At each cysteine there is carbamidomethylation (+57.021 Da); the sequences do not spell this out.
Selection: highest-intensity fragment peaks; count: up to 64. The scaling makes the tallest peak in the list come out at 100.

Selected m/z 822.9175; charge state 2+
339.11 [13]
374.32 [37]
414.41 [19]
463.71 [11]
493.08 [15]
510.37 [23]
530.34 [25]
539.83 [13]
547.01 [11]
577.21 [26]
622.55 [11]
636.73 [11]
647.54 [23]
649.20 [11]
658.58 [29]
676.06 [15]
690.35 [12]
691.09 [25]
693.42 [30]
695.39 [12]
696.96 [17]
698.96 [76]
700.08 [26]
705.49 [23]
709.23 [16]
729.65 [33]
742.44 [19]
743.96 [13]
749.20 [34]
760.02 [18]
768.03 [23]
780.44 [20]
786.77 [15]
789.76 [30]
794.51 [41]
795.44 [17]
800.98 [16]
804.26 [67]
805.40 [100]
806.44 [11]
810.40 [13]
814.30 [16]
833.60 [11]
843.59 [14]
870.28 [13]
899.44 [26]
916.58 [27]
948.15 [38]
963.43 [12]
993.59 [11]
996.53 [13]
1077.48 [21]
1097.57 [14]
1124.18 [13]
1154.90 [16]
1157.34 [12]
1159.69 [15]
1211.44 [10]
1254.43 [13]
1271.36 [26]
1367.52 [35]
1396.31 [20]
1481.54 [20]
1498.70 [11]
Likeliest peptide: TFFGDNYAELLNIK [near certain]
Molecular formula: C77H113N17O23; Calculated monoisotopic mass: 1643.8195 Da; Mass error: +0.6 ppm; Explained intensity: 16%; Bonds covered: 6 of 13; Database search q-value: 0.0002; Order not shown by the fragments: T1-F2, F3-D5, Y7-A8, E9-L11, N12-I13
Explained peaks:
374.32  y3
698.96  y12++
729.65  y6
963.43  y8
1077.48  y9
1367.52  b12-H2O
1498.70  b13

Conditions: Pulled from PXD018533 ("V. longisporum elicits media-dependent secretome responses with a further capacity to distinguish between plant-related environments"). Sample source (organism): Verticillium longisporum. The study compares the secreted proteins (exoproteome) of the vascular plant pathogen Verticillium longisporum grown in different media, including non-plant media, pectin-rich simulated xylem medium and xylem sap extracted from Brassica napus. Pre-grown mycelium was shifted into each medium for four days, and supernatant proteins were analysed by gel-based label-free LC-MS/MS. Experimental condition: strain: Vl43; material: culture supernatant (exoproteome); medium: simulated xylem medium; time: 4 days in test medium after 4 days pre-culture. The proteins underwent trypsin digestion. Fragmentation: CID; instrument: LTQ Orbitrap Velos. MS2 resolution: low (0.5 m/z tolerance).